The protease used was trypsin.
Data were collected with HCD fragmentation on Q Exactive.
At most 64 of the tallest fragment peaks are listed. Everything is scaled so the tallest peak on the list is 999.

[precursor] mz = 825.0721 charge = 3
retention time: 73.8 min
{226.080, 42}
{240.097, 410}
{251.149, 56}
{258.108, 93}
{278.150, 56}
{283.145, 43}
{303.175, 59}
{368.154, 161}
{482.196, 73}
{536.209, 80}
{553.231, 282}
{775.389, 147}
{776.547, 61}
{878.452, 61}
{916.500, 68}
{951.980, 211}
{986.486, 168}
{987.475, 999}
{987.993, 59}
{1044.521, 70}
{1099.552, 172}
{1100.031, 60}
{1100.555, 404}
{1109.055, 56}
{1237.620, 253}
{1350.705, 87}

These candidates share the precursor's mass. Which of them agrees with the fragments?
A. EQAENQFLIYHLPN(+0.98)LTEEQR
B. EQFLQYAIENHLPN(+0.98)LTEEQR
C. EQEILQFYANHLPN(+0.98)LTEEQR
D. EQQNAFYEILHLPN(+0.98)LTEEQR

Answer: D
For the b and y ions, the match counts are 6 for A, 6 for B, 6 for C and 10 for D.

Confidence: 98%
Assignments: y8 (987.475), b2-H2O (240.097), y9 (1100.555), b5-H2O (553.231), y10 (1237.620), y15^2 (951.980), y18-H2O^2 (1099.552), b3-H2O (368.154), y6 (775.389), b2 (258.108), y11 (1350.705), b4-H2O (482.196), y17^2 (1044.521), y14^2 (878.452), y18-NH3^2 (1100.031), y2 (303.175), internal-LH (251.149)